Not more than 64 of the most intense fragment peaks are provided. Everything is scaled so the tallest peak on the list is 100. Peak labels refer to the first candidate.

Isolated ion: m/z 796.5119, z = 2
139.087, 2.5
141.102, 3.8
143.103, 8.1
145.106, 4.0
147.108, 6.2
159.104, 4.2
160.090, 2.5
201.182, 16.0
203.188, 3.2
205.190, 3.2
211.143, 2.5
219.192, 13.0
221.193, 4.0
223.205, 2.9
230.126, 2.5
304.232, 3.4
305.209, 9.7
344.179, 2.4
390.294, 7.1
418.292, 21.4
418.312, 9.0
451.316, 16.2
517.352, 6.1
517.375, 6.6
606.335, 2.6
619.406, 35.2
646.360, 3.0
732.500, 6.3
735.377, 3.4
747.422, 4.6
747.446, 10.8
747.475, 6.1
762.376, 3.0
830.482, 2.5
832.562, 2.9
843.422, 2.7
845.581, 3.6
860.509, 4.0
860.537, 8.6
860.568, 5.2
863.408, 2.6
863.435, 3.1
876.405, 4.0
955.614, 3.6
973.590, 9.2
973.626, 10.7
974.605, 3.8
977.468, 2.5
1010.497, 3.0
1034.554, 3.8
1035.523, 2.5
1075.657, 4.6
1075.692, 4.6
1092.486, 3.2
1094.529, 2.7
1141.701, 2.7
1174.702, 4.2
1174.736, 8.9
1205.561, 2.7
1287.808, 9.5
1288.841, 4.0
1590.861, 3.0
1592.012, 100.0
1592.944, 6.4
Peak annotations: y1 451.316, y3 619.406, y4 732.500, y5 845.581, y6 974.605, y7 1075.657, y8 1174.736, b1 418.292, b2 517.375, b4 747.446, b5 860.537, b6 973.626, b8 1141.701, b6-H2O 955.614, a1 390.294, precursor 1592.012, TEI internal 344.179
Peptide: (itraq8)-IVTEILPAK(itraq8) (0.99)
Modifications: an iTRAQ 8-plex tag on the N-terminus and an iTRAQ 8-plex tag on K9 | Molecular formula: C60[13C]14H130N16[15N]2O19 | Monoisotopic mass: 1591.0170 Da | Explained intensity: 54% | Bonds covered: 7 of 8 | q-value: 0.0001

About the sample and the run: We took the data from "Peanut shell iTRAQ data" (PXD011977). Species: Arachis hypogaea. Sample conditions: run type: fraction series; material: shell; extract: high-pH reversed-phase peptide fraction; itraq channels: mixed treatment conditions. Protease: trypsin. Acquisition was done on TripleTOF 5600.